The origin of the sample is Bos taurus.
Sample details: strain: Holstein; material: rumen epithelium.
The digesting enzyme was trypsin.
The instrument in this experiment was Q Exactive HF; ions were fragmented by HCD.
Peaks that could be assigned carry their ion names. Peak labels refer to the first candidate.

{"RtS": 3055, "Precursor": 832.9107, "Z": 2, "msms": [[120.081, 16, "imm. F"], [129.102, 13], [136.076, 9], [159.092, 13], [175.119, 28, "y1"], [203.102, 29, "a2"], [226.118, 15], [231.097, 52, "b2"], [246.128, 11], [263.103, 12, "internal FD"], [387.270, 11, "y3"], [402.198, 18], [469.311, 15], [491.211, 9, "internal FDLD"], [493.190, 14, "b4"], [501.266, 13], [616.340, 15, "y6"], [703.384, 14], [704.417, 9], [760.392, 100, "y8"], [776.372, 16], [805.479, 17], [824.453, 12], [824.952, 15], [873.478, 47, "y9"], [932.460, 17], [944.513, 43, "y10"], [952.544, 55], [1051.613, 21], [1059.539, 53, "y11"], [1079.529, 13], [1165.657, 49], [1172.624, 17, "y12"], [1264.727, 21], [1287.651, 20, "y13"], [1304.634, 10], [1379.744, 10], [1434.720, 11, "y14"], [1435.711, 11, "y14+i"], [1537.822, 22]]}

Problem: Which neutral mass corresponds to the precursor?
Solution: Taking the proton mass 1.00728 off the m/z and then multiplying by 2 gives 1663.807 Da.

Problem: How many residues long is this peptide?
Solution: Residues: 16.

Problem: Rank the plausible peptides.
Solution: TEFDLDALGSGGDVIR (high, 99%)

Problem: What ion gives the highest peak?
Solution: Peak m/z 760.392 -> y8: the last 8 residues (GSGGDVIR), charge 1+.